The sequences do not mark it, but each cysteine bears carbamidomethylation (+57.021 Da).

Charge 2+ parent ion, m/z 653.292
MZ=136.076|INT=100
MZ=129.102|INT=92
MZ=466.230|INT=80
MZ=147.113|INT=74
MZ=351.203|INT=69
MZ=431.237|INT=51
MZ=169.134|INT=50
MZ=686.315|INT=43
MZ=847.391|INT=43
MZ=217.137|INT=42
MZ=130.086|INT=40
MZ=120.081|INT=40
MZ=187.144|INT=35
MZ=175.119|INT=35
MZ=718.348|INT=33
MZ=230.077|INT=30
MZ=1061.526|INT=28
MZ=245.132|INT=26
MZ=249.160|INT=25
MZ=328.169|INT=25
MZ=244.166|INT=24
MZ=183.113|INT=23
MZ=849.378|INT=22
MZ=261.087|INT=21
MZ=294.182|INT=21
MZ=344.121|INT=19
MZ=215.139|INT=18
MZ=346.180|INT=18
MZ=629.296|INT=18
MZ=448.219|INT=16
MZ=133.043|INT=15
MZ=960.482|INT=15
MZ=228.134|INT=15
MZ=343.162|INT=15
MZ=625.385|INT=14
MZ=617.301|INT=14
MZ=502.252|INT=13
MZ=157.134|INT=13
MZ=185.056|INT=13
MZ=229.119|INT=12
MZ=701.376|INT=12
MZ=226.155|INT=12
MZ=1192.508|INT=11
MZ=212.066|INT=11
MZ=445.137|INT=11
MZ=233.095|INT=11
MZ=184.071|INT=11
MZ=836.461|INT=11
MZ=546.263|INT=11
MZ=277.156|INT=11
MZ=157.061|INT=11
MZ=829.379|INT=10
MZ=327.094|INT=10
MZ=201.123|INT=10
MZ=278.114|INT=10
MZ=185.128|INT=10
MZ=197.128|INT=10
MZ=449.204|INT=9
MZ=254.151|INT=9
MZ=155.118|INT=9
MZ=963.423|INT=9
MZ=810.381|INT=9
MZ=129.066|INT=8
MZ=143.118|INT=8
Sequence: IDNNYGYN[Deamidated]GFK 0.99
PTMs: deamidation on N8
Chemical formula: C59H80N14O20
Intensity explained: 45%
Cleavages seen: 9 of 10
Source protein: Outer membrane protein beta-barrel domain-containing protein (TDE_2308, Q73KB1)
Residues: 43-53
Organism: Treponema denticola
Stretches of unproven order: I1-D2
Fragment annotation:
MZ=136.076|INT=100 (immonium Y)
MZ=129.102|INT=92 (y(1)-H2O+)
MZ=466.230|INT=80 (y(4)+)
MZ=147.113|INT=74 (y(1)+)
MZ=351.203|INT=69 (y(3)+)
MZ=431.237|INT=51 (?)
MZ=169.134|INT=50 (?)
MZ=686.315|INT=43 (y(6)+)
MZ=847.391|INT=43 (?)
MZ=217.137|INT=42 (?)
MZ=130.086|INT=40 (y(1)-NH3+)
MZ=120.081|INT=40 (immonium F)
MZ=187.144|INT=35 (?)
MZ=175.119|INT=35 (?)
MZ=718.348|INT=33 (?)
MZ=230.077|INT=30 (?)
MZ=1061.526|INT=28 (?)
MZ=245.132|INT=26 (?)
MZ=249.160|INT=25 (?)
MZ=328.169|INT=25 (?)
MZ=244.166|INT=24 (?)
MZ=183.113|INT=23 (?)
MZ=849.378|INT=22 (y(7)+)
MZ=261.087|INT=21 (?)
MZ=294.182|INT=21 (y(2)+)
MZ=344.121|INT=19 (internal DNN)
MZ=215.139|INT=18 (?)
MZ=346.180|INT=18 (?)
MZ=629.296|INT=18 (y(5)+)
MZ=448.219|INT=16 (y(4)-H2O+)
MZ=133.043|INT=15 (?)
MZ=960.482|INT=15 (?)
MZ=228.134|INT=15 (?)
MZ=343.162|INT=15 (b(3)+)
MZ=625.385|INT=14 (?)
MZ=617.301|INT=14 (?)
MZ=502.252|INT=13 (?)
MZ=157.134|INT=13 (?)
MZ=185.056|INT=13 (?)
MZ=229.119|INT=12 (b(2)+)
MZ=701.376|INT=12 (?)
MZ=226.155|INT=12 (?)
MZ=1192.508|INT=11 (?)
MZ=212.066|INT=11 (?)
MZ=445.137|INT=11 (?)
MZ=233.095|INT=11 (?)
MZ=184.071|INT=11 (?)
MZ=836.461|INT=11 (?)
MZ=546.263|INT=11 (?)
MZ=277.156|INT=11 (y(2)-NH3+)
MZ=157.061|INT=11 (?)
MZ=829.379|INT=10 (?)
MZ=327.094|INT=10 (?)
MZ=201.123|INT=10 (a(2)+)
MZ=278.114|INT=10 (?)
MZ=185.128|INT=10 (?)
MZ=197.128|INT=10 (?)
MZ=449.204|INT=9 (y(4)-NH3+)
MZ=254.151|INT=9 (?)
MZ=155.118|INT=9 (?)
MZ=963.423|INT=9 (y(8)+)
MZ=810.381|INT=9 (?)
MZ=129.066|INT=8 (?)
MZ=143.118|INT=8 (?)

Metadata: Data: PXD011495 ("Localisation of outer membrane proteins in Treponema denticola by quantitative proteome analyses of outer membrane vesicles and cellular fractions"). Sample organism: Treponema denticola ATCC 35405. Recorded for this sample: strain: ATCC 35405. Proteins were cut into peptides with trypsin. Fragmentation by HCD; spectra measured on Q Exactive.